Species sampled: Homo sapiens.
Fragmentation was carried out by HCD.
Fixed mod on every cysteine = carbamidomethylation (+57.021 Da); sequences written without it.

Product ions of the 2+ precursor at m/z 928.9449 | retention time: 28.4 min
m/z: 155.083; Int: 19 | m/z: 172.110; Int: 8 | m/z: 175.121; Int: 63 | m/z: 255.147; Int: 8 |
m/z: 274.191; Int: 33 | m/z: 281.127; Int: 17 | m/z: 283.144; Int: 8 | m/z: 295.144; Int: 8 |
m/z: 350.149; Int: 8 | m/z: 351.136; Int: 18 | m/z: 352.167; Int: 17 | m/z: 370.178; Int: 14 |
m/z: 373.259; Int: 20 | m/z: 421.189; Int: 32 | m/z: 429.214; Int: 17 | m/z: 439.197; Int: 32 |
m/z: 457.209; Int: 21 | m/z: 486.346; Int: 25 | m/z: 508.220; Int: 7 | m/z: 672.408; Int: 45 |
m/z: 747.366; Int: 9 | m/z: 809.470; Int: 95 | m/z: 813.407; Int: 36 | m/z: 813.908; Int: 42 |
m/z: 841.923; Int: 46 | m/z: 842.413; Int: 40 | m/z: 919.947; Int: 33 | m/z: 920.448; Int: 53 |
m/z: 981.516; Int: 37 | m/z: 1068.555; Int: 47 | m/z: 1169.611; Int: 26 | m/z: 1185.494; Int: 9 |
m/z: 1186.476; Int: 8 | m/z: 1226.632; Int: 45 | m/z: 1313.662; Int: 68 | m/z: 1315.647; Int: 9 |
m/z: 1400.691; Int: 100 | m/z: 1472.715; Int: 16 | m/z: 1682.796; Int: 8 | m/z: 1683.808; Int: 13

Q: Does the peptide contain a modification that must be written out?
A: None.

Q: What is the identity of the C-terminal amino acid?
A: Arginine, symbol R.

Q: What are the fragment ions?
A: {"int(GP)": 155.083, "y1": 175.121, "y2": 274.191, "int(GPGA)": 283.144, "y3": 373.259, "a6": 429.214, "b6-H2O": 439.197, "b6": 457.209, "y4": 486.346, "y6": 672.408, "y7": 809.470, "y17++": 813.407, "y17++ isotope": 813.908, "y18++": 841.923, "precursor-H2O++": 919.947, "precursor-NH3++": 920.448, "y9": 981.516, "y10": 1068.555, "y11": 1169.611, "b14": 1185.494, "y12": 1226.632, "y13": 1313.662, "y14": 1400.691, "b19": 1682.796, "b19 isotope": 1683.808}

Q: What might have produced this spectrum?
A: SSGPGASSGTSGDHGELVVR
ID confidence: 99%

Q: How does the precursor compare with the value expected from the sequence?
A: Compared with the calculated m/z (928.9403), the error amounts to +5.0 ppm.

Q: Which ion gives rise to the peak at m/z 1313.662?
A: The peak at m/z 1313.662 comes from y13, that is, the last 13 residues (SGTSGDHGELVVR), charge 1+.